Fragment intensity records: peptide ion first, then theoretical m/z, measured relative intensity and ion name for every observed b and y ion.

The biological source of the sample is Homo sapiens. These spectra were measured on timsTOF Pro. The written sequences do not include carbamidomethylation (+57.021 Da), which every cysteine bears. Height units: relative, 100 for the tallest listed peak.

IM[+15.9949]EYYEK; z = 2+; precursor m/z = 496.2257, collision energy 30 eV
[276.155, 58] (y2)
[439.219, 71] (y3)
[553.233, 100] (b4)
[602.282, 89] (y4)
[731.325, 24] (y5)
[878.360, 73] (y6)

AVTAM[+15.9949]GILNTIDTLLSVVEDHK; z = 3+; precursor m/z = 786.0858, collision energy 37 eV
[343.198, 94] (b4)
[490.233, 49] (b5)
[528.241, 57] (y4)
[627.310, 100] (y5)
[726.378, 39] (y6)
[813.410, 45] (y7)
[848.959, 40] (y15++)
[926.494, 49] (y8)
[1039.578, 20] (y9)
[1255.653, 57] (y11)

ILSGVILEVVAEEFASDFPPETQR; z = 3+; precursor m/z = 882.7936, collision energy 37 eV
[314.207, 55] (b3)
[364.190, 49] (y6++)
[470.297, 47] (b5)
[533.268, 33] (y4)
[583.381, 46] (b6)
[630.321, 47] (y5)
[696.465, 37] (b7)
[727.373, 100] (y6)
[825.508, 38] (b8)
[874.442, 45] (y7)
[924.576, 24] (b9)
[989.469, 24] (y8)
[1023.645, 66] (b10)
[1076.501, 58] (y9)
[1089.042, 65] (y19++)
[1094.682, 74] (b11)
[1147.538, 26] (y10)
[1223.725, 11] (b12)
[1352.767, 34] (b13)
[1423.649, 13] (y12)

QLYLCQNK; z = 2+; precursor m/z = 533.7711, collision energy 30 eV
[405.213, 58] (b3)
[549.245, 100] (y4)
[662.329, 72] (y5)
[825.392, 95] (y6)
[938.476, 55] (y7)

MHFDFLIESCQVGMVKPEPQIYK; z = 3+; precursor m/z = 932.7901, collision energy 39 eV
[269.107, 61] (b2)
[416.175, 38] (b3)
[423.260, 42] (y3)
[501.785, 94] (y8++)
[531.202, 43] (b4)
[551.319, 63] (y4)
[782.850, 53] (b13++)
[791.354, 71] (b6)
[874.467, 66] (y7)
[1002.562, 36] (y8)
[1003.508, 100] (y17++)
[1060.050, 40] (y18++)
[1187.555, 16] (b20++)
[1191.098, 21] (y20++)
[1264.632, 58] (y21++)
[1280.544, 59] (b10)
[1289.692, 36] (y11)

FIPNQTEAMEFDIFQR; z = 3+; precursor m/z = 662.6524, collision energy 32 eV
[450.246, 39] (y3)
[563.330, 100] (y4)
[678.357, 71] (y5)
[825.425, 91] (y6)
[863.399, 5] (y14++)
[901.441, 49] (b8)
[954.468, 32] (y7)
[1085.508, 38] (y8)
[1161.525, 30] (b10)
[1285.588, 27] (y10)
[1423.620, 43] (b12)

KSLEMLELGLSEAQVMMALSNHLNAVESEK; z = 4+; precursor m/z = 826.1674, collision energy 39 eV
[276.155, 17] (y2)
[492.230, 61] (y4)
[570.786, 57] (y10++)
[589.301, 32] (b5)
[591.298, 61] (y5)
[601.328, 35] (b11++)
[614.302, 65] (y11++)
[662.336, 30] (y6)
[670.844, 36] (y12++)
[701.368, 46] (b13++)
[702.385, 40] (b6)
[706.362, 55] (y13++)
[765.398, 41] (b14++)
[771.883, 57] (y14++)
[776.378, 43] (y7)
[814.932, 31] (b15++)
[831.428, 100] (b7)
[837.403, 43] (y15++)
[880.452, 40] (b16++)
[886.937, 37] (y16++)
[889.463, 24] (y8)
[944.512, 27] (b8)
[950.966, 44] (y17++)
[986.485, 43] (y18++)
[1001.534, 43] (b9)
[1026.521, 25] (y9)
[1051.006, 38] (y19++)
[1094.522, 32] (y20++)
[1114.618, 58] (b10)
[1140.564, 16] (y10)
[1151.064, 29] (y21++)
[1201.650, 19] (b11)
[1227.596, 13] (y11)
[1330.692, 17] (b12)
[1411.718, 13] (y13)

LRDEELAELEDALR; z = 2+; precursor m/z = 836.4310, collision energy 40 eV
[359.240, 100] (y3)
[385.219, 51] (b3)
[474.267, 35] (y4)
[514.262, 66] (b4)
[603.310, 72] (y5)
[643.305, 30] (b5)
[756.389, 8] (b6)
[827.426, 54] (b7)
[916.473, 37] (y8)
[956.468, 27] (b8)
[1029.557, 40] (y9)
[1069.552, 39] (b9)
[1313.622, 16] (b11)
[1402.670, 38] (y12)

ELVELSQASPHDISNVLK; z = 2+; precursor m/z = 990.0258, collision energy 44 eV
[260.197, 83] (y2)
[342.202, 51] (b3)
[359.265, 55] (y3)
[471.245, 52] (b4)
[560.340, 96] (y5)
[584.329, 45] (b5)
[671.361, 44] (b6)
[673.424, 59] (y6)
[788.451, 19] (y7)
[799.420, 71] (b7)
[870.457, 47] (b8)
[925.510, 75] (y8)
[957.489, 45] (b9)
[1022.563, 45] (y9)
[1109.595, 100] (y10)
[1180.632, 41] (y11)
[1395.723, 7] (y13)

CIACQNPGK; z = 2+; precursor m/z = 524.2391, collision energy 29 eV
[274.122, 39] (b2)
[415.230, 76] (y4)
[543.289, 38] (y5)
[703.319, 26] (y6)
[747.291, 44] (b6)
[774.356, 100] (y7)
[844.344, 26] (b7)
[887.440, 43] (y8)

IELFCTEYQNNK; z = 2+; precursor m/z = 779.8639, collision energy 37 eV
[503.257, 27] (y4)
[666.321, 50] (y5)
[795.363, 56] (y6)
[896.411, 20] (y7)
[1056.442, 42] (y8)
[1056.471, 40] (b8)
[1203.510, 100] (y9)
[1316.594, 15] (y10)

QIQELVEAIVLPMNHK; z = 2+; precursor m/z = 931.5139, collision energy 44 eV
[242.150, 35] (b2)
[284.172, 42] (y2)
[370.208, 35] (b3)
[398.215, 35] (y3)
[499.251, 21] (b4)
[529.255, 23] (y4)
[612.335, 55] (b5)
[626.308, 100] (y5)
[711.404, 48] (b6)
[739.392, 81] (y6)
[838.460, 42] (y7)
[840.446, 30] (b7)
[911.483, 38] (b8)
[951.544, 30] (y8)
[1022.582, 34] (y9)
[1024.567, 38] (b9)
[1123.636, 26] (b10)
[1151.624, 54] (y10)
[1236.720, 14] (b11)
[1250.693, 41] (y11)
[1363.777, 36] (y12)

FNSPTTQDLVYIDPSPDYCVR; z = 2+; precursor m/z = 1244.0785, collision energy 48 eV
[993.446, 8] (y8)
[1103.537, 100] (b10)
[1108.473, 29] (y9)
[1266.600, 54] (b11)
[1384.620, 61] (y11)